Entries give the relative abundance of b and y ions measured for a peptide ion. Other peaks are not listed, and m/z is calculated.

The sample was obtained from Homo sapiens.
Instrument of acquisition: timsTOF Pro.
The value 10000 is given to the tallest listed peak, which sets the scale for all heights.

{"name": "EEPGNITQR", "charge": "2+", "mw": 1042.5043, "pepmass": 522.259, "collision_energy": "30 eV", "mass_to_charge": [356.1452, 404.2252, 517.3093, 631.3522, 688.3737, 785.4265], "intensity": [4514, 7544, 10000, 6631, 6514, 3428], "ann": ["b3", "y3", "y4", "y5", "y6", "y7"]}

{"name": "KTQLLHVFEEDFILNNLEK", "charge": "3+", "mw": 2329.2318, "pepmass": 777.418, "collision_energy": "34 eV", "mass_to_charge": [410.7556, 553.2980, 613.3324, 617.3253, 721.4355, 730.4094, 800.9221, 820.5040, 843.4935, 873.9385, 967.5724, 971.5071, 1234.6313, 1363.6740], "intensity": [10000, 3796, 2482, 3872, 2896, 4211, 2142, 2744, 1954, 3872, 2218, 2142, 827, 977], "ann": ["b7^2", "y9^2", "b10^2", "y5", "b6", "y6", "b13^2", "b7", "y7", "y14^2", "b8", "b16^2", "y10", "y11"]}

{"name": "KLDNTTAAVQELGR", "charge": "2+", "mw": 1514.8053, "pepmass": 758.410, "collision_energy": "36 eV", "mass_to_charge": [345.2245, 474.2671, 572.3038, 602.3256, 744.3887, 772.4312, 843.4683, 914.4942, 944.5160, 1045.5636, 1274.6335, 1387.7175], "intensity": [10000, 2229, 5542, 3315, 3943, 2229, 3828, 3315, 2971, 3086, 2686, 3086], "ann": ["y3", "y4", "b5", "y5", "b7", "y7", "y8", "b9", "y9", "y10", "y12", "y13"]}

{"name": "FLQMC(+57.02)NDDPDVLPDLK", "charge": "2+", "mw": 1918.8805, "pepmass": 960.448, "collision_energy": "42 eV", "mass_to_charge": [389.2183, 472.2766, 585.3607, 680.2895, 684.4291, 799.4560, 896.5088, 909.3593, 1011.5357, 1024.3862, 1236.4659, 1240.6056, 1335.5344, 1531.6768], "intensity": [10000, 6533, 4490, 1932, 5454, 3523, 3806, 2046, 4033, 6934, 2727, 1250, 4319, 1250], "ann": ["b3", "y4", "y5", "b5", "y6", "y7", "y8", "b7", "y9", "b8", "b10", "y11", "b11", "y13"]}

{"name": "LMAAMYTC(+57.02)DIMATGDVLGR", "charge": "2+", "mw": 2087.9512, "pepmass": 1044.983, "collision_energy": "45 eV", "mass_to_charge": [518.2465, 616.3413, 681.3099, 717.3890, 782.3575, 788.4261, 919.4666, 1032.5507, 1147.5776, 1307.6083, 1408.6559], "intensity": [6440, 6187, 5679, 7627, 5850, 10000, 5000, 5933, 7544, 5337, 6016], "ann": ["b5", "y6", "b6", "y7", "b7", "y8", "y9", "y10", "y11", "y12", "y13"]}

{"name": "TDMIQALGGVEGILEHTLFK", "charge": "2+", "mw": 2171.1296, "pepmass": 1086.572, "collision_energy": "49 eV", "mass_to_charge": [348.1224, 461.2065, 508.3130, 589.2650, 645.3719, 660.3021, 773.3862, 774.4145, 830.4077, 887.4291, 887.4985, 1000.5826, 1057.6040, 1186.6466, 1285.7151, 1342.7366, 1398.7297, 1399.7579], "intensity": [8237, 5825, 2529, 6294, 7939, 8296, 5000, 2825, 3411, 2942, 3589, 3765, 10000, 4294, 3176, 5234, 588, 4177], "ann": ["b3", "b4", "y4", "b5", "y5", "b6", "b7", "y6", "b8", "b9", "y7", "y8", "y9", "y10", "y11", "y12", "b14", "y13"]}

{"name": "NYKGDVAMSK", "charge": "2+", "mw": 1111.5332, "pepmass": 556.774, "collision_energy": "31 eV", "mass_to_charge": [234.1448, 365.1853, 406.2085, 436.2224, 535.2908, 578.2569, 650.3178, 677.3253, 707.3392, 748.3624, 835.4342, 879.4029, 998.4976], "intensity": [5024, 5786, 9287, 4365, 5278, 4568, 2893, 2437, 10000, 3806, 5078, 3147, 4111], "ann": ["y2", "y3", "b3", "y4", "y5", "b5", "y6", "b6", "y7", "b7", "y8", "b8", "y9"]}

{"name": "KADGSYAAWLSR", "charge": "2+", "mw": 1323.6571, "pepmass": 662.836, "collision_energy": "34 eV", "mass_to_charge": [315.1663, 372.1878, 375.2350, 561.3143, 622.2831, 632.3515, 693.3203, 703.3886, 764.3574, 866.4519, 953.4839, 1010.5054, 1125.5323, 1196.5695], "intensity": [7471, 4824, 3940, 7354, 3999, 2825, 2705, 9883, 9766, 4707, 4470, 1353, 1118, 10000], "ann": ["b3", "b4", "y3", "y4", "b6", "y5", "b7", "y6", "b8", "y7", "y8", "y9", "y10", "y11"]}

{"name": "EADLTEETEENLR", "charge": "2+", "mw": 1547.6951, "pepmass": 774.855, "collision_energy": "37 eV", "mass_to_charge": [316.1139, 402.2459, 429.1980, 530.2457, 531.2885, 659.2883, 660.3311, 761.3788, 890.4214, 1019.4640, 1120.5117, 1233.5957, 1348.6227], "intensity": [4087, 10000, 3279, 4517, 6719, 2097, 5483, 9033, 5806, 3547, 5645, 1990, 3171], "ann": ["b3", "y3", "b4", "b5", "y4", "b6", "y5", "y6", "y7", "y8", "y9", "y10", "y11"]}

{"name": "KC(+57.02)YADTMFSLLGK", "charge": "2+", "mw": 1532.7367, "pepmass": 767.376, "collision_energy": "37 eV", "mass_to_charge": [289.1329, 317.2183, 517.3344, 638.2603, 664.4028, 870.3484, 1011.5179, 1082.5551, 1245.6184, 1330.6171], "intensity": [10000, 9419, 6084, 5000, 6001, 9834, 4500, 8418, 2000, 6665], "ann": ["b2", "y3", "y5", "b5", "y6", "b7", "y9", "y10", "y11", "b11"]}

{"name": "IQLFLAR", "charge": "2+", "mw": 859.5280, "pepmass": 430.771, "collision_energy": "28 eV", "mass_to_charge": [355.2340, 359.2401, 506.3085, 619.3926, 747.4512], "intensity": [3127, 3992, 7446, 4731, 10000], "ann": ["b3", "y3", "y4", "y5", "y6"]}